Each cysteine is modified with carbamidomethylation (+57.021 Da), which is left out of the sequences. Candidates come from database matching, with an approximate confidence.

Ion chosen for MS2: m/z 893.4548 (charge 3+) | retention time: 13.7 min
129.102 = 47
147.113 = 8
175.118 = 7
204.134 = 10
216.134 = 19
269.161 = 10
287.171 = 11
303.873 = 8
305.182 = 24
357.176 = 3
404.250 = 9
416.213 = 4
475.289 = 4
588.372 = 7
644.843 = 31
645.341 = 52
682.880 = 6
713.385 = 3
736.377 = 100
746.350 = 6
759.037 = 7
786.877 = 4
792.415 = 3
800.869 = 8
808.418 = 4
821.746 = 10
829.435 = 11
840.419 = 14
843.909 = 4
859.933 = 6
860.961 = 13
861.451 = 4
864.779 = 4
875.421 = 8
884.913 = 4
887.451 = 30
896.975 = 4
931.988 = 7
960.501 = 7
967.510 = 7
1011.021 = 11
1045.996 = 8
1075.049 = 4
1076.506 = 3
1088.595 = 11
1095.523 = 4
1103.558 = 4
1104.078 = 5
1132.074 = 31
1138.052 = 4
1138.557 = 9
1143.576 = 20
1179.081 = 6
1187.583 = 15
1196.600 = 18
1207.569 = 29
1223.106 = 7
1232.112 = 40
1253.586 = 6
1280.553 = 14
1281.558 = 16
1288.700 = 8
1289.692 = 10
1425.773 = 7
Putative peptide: SKAEGGQSAAAHSAHTVKQEDIAVTGK
Probability: 0.99
Other candidates: none found
Chemical formula: C111H184N36O41 | Calculated monoisotopic mass: 2677.3420 Da | Intensity explained: 55% | Backbone bonds with an ion: 21 of 26 | Source protein: Deubiquitinating protein VCPIP1 (VCPIP1, Q96JH7) | Location: 853-879 | Taxon: Homo sapiens | Observed mass: 2677.343 Da | Stretches of unproven order: S1-K2, S13-A14, Q19-D21
Fragment assignments: 129.102 -> y1-H2O+; 147.113 -> y1+; 204.134 -> y2+; 216.134 -> b2+; 269.161 -> b3-H2O+; 287.171 -> b3+; 305.182 -> y3+; 404.250 -> y4+; 416.213 -> b4+; 475.289 -> y5+; 588.372 -> y6+; 713.385 -> y13++; 746.350 -> b16++; 786.877 -> b17-H2O++; 792.415 -> y15++; 821.746 -> y25+++; 859.933 -> b18++; 860.961 -> y16++; 887.451 -> parent-H2O+++; 931.988 -> y18++; 960.501 -> y9+; 967.510 -> y19++; 1011.021 -> y20++; 1045.996 -> b21++; 1075.049 -> y21++; 1088.595 -> y10+; 1095.523 -> b12+; 1103.558 -> y22++; 1132.074 -> y23++; 1138.052 -> b23++; 1138.557 -> b23++ isotope; 1179.081 -> b24-NH3++; 1187.583 -> b24++; 1196.600 -> y24++; 1223.106 -> y25-H2O++; 1232.112 -> y25++; 1253.586 -> b14+; 1288.700 -> y12+; 1289.692 -> y12+ isotope; 1425.773 -> y13+

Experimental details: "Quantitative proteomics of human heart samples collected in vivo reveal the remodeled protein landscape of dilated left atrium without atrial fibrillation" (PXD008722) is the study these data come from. The origin of the sample is Homo sapiens. Experimental condition: material: right atrium biopsy; clinical group: mitral valve regurgitation; fraction: 10. The digestion used trypsin. The spectra come from Q Exactive, and fragmentation was by HCD.